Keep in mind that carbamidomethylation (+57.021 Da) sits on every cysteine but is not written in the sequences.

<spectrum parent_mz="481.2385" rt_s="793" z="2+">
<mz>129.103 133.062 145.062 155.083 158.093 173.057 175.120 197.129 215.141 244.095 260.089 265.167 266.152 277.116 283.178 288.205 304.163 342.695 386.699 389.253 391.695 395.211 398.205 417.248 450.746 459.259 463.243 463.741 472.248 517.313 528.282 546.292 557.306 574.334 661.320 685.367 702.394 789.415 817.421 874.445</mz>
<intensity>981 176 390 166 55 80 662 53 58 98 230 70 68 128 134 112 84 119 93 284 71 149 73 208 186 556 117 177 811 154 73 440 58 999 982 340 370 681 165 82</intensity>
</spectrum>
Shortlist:
#1 SGDQGQTIR: 99%
Formula: C37H64N14O16; Error: -0.0 ppm; Share of listed intensity explained: 37%; Bonds covered: 8 of 8; Observed mass: 960.462 Da; Termini: one end was not made by the enzyme; Order not shown by the fragments: none
Peak annotations:
- b2, 145.062
- y1-NH3, 158.093
- y1, 175.120
- b3, 260.089
- y2, 288.205
- y6-H2O 2+, 342.695
- y3, 389.253
- y4, 517.313
- y5-NH3, 557.306
- y5, 574.334
- y6-NH3, 685.367
- y6, 702.394
- y7, 817.421
- y8, 874.445

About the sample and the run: The proteins underwent trypsin digestion. Tandem mass spectra were obtained on Orbitrap Exploris 480 by means of HCD fragmentation.